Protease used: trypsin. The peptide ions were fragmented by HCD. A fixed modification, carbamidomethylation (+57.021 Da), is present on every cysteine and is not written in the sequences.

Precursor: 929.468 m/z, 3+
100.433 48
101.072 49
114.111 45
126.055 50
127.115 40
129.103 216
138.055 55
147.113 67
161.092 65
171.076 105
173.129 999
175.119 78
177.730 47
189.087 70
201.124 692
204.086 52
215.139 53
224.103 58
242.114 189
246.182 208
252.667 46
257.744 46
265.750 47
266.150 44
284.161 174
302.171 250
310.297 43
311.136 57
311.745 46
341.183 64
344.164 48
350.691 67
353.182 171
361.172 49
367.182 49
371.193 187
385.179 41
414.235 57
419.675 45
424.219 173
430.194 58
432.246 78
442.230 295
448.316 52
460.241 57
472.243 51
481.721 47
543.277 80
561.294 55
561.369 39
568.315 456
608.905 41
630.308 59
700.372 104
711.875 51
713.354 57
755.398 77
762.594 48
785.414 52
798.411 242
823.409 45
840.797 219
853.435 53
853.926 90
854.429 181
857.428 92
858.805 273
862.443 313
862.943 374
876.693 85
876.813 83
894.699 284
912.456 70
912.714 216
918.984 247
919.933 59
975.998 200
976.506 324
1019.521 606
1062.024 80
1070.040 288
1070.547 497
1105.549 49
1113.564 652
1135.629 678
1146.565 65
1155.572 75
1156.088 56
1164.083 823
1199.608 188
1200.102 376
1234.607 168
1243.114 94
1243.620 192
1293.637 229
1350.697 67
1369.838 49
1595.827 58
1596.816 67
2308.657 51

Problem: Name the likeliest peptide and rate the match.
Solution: SLTSATSTSNIQSSASQPPRPQQGQ(deam)VK 0.90

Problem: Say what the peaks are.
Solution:
- a2, 173.13
- y22(2+), 1164.08
- b2, 201.12
- y10, 1135.63
- y21(2+), 1113.56
- y19(2+), 1019.52
- y20(2+) M+1, 1070.55
- y10(2+), 568.32
- y23(2+) M+1, 1200.10
- y16(2+) M+1, 862.94
- y18(2+) M+1, 976.51
- y16(2+), 862.44
- b5-18, 442.23
- y20(2+), 1070.04
- b3, 302.17
- y17(2+), 918.98
- y15(2+), 798.41
- y25(2+), 1293.64
- y1-18, 129.10
- y2, 246.18
- y18(2+), 976.00
- y24(2+) M+1, 1243.62
- y23(2+), 1199.61
- b4-18, 371.19
- y16-17(2+) M+1, 854.43
- b3-18, 284.16
- y24-17(2+), 1234.61
- int TS-18, 171.08
- y24(2+), 1243.11
- y16-17(2+), 853.93
- b6-18, 543.28
- y4, 432.25
- y22-17(2+), 1155.57
- int TS, 189.09
- y1, 147.11
- int TS-28, 161.09
- b7-18, 630.31
- y15, 1595.83
- y4-18, 414.24
- b5, 460.24
- b6, 561.29
- int LT, 215.14
- y16-18(2+), 853.44
- y7, 785.41
- imm Q, 101.07
- b22-17(2+), 1105.55
- int TSAT, 361.17

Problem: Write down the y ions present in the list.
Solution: y1, y2, y4, y7, y10, y15, y16, y17, y18, y19, y20, y21, y22, y23, y24 and y25.